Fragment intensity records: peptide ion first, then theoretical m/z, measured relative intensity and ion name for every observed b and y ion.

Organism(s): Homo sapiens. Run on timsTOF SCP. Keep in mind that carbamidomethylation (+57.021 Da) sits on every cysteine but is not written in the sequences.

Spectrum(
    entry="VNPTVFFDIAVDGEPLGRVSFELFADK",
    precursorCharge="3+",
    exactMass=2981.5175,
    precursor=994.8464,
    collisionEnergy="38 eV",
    data=[(480.245, 0.40, "y4"), (511.287, 0.43, "b5"), (593.329, 0.78, "y5"), (658.356, 0.08, "b6"), (832.936, 0.43, "y15++"), (890.449, 0.57, "y16++"), (975.502, 1.00, "y18++"), (1033.535, 0.29, "b9"), (1236.626, 0.48, "y22++"), (1385.210, 0.46, "y25++")]
)

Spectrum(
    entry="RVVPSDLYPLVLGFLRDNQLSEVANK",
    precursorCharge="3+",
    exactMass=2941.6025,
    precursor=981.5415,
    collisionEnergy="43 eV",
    data=[(332.193, 0.31, "y3"), (384.224, 0.70, "b7++"), (431.261, 0.58, "y4"), (570.824, 1.00, "b10++"), (647.336, 0.48, "y6"), (654.357, 0.68, "b6"), (693.870, 0.88, "y12++"), (705.411, 0.70, "b13++"), (760.420, 0.65, "y7"), (767.441, 0.20, "b7"), (930.504, 0.68, "b8"), (1306.216, 0.33, "b23++"), (1341.734, 0.06, "b24++")]
)

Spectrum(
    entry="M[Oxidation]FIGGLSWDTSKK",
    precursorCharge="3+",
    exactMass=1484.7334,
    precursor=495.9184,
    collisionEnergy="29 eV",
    data=[(275.208, 0.30, "y2"), (295.111, 0.25, "b2"), (362.240, 0.04, "y3"), (382.701, 0.39, "y6++"), (408.195, 0.73, "b3"), (426.217, 0.40, "y7++"), (463.287, 0.34, "y4"), (522.238, 0.51, "b5"), (539.780, 1.00, "y10++"), (578.314, 0.85, "y5"), (635.322, 0.27, "b6"), (669.856, 0.12, "y12++"), (722.354, 0.30, "b7"), (764.394, 0.37, "y6"), (851.426, 0.34, "y7"), (964.510, 0.50, "y8"), (1021.531, 0.19, "y9"), (1078.553, 0.37, "y10")]
)

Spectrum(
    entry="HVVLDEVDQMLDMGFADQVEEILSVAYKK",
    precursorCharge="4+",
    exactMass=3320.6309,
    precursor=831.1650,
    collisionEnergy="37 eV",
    data=[(336.203, 0.52, "b3"), (347.182, 0.73, "b6++"), (396.716, 0.48, "b7++"), (438.271, 0.57, "y3"), (449.287, 0.54, "b4"), (454.230, 1.00, "b8++"), (461.292, 0.65, "y8++"), (509.308, 0.15, "y4"), (518.259, 0.68, "b9++"), (564.314, 0.88, "b5"), (583.779, 0.80, "b10++"), (608.377, 0.54, "y5"), (639.869, 0.38, "y11++"), (640.321, 0.64, "b11++"), (693.357, 0.54, "b6"), (695.409, 0.50, "y6"), (697.835, 0.42, "b12++"), (761.412, 0.63, "y13++"), (792.425, 0.56, "b7"), (796.930, 0.42, "y14++"), (808.493, 0.42, "y7"), (870.464, 0.63, "y15++"), (898.975, 0.55, "y16++"), (907.452, 0.47, "b8"), (921.577, 0.47, "y8"), (964.495, 0.99, "y17++"), (1022.009, 0.44, "y18++"), (1035.510, 0.45, "b9"), (1050.619, 0.49, "y9"), (1078.551, 0.95, "y19++"), (1144.071, 0.53, "y20++"), (1166.551, 0.11, "b10"), (1179.662, 0.24, "y10"), (1278.730, 0.34, "y11")]
)

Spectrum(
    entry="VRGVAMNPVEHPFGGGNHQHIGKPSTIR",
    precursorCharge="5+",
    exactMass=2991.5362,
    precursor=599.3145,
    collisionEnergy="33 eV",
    data=[(256.177, 0.53, "b2"), (287.171, 0.86, "y5++"), (313.198, 0.29, "b3"), (364.697, 0.80, "b7++"), (379.730, 0.64, "y7++"), (389.251, 0.67, "y3"), (412.267, 0.63, "b4"), (436.272, 0.63, "y8++"), (462.758, 0.37, "b9++"), (476.283, 0.41, "y4"), (483.304, 0.48, "b5"), (504.801, 0.64, "y9++"), (573.336, 1.00, "y5"), (595.809, 0.47, "b11++"), (614.344, 0.77, "b6"), (637.360, 0.53, "y11++"), (694.381, 0.65, "y12++"), (701.430, 0.53, "y6"), (728.387, 0.54, "b7"), (746.380, 0.44, "b14++"), (751.403, 0.05, "y14++"), (758.452, 0.47, "y7"), (774.891, 0.13, "b15++"), (779.914, 0.53, "y15++"), (853.448, 0.65, "y16++"), (871.536, 0.27, "y8"), (901.974, 0.47, "y17++"), (992.982, 0.46, "b19++"), (1008.595, 0.34, "y9"), (1035.025, 0.44, "y19++"), (1053.551, 0.33, "b10"), (1190.610, 0.29, "b11")]
)

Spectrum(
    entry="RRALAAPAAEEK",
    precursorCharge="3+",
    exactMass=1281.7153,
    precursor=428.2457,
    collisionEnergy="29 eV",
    data=[(276.155, 0.72, "y2"), (320.206, 0.64, "b6++"), (368.732, 0.55, "b7++"), (404.251, 0.55, "b8++"), (439.770, 0.70, "b9++"), (504.291, 1.00, "b10++"), (644.325, 0.36, "y6")]
)

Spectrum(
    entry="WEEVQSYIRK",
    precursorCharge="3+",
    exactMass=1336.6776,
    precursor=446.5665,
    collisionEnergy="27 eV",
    data=[(316.129, 0.45, "b2"), (416.298, 0.37, "y3"), (445.172, 0.46, "b3"), (511.785, 0.62, "y8++"), (576.306, 0.38, "y9++"), (579.361, 0.62, "y4"), (596.293, 0.56, "b9++"), (666.393, 1.00, "y5"), (794.452, 0.30, "y6"), (1022.563, 0.43, "y8")]
)